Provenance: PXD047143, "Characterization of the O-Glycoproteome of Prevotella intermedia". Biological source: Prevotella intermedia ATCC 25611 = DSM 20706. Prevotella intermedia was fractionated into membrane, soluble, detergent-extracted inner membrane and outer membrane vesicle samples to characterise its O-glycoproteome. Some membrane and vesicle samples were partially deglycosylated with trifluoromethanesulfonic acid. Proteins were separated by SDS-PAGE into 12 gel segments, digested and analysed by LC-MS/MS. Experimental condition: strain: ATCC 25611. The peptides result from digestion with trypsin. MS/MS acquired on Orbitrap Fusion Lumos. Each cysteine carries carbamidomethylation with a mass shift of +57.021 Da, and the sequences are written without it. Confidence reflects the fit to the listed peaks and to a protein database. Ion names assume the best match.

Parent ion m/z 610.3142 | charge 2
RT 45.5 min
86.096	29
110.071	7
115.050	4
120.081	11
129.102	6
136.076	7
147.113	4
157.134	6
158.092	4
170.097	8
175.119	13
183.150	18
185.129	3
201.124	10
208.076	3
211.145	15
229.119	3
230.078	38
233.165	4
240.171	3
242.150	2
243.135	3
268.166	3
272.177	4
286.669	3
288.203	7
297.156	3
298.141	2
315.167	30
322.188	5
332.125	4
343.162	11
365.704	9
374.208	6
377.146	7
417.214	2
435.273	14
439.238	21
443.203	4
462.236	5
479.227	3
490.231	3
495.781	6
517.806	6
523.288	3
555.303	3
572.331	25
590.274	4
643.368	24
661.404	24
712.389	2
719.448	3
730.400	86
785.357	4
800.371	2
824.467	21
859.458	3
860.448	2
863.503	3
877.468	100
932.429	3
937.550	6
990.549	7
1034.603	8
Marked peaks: 175.119 y1 | 288.203 y2 | 435.273 y3 | 572.331 y4 | 643.368 y5 | 322.188 y5++ | 730.400 y6 | 365.704 y6++ | 877.468 y7 | 439.238 y7++ | 990.549 y8 | 495.781 y8++ | 115.050 b2 | 230.078 b3 | 343.162 b4 | 490.231 b5 | 785.357 b8 | 932.429 b9 | 158.092 y1-NH3 | 555.303 y4-NH3 | 712.389 y6-H2O | 859.458 y7-H2O | 860.448 y7-NH3 | 315.167 a4 | 462.236 a5 | 201.124 int(DI-CO) | 229.119 int(DI) | 443.203 int(FSAH) | 86.096 L/I immonium | 110.071 H immonium | 120.081 F immonium
Peptide call: GGDIFSAHFLR
Probability correct: 99%
Mods: none; Monoisotopic mass: 1218.6146 Da; Mass error: -0.6 ppm; Cleavages seen: 9 of 10; Neutral mass: 1218.614 Da; Cleavage: one end was not made by the enzyme; Order not shown by the fragments: none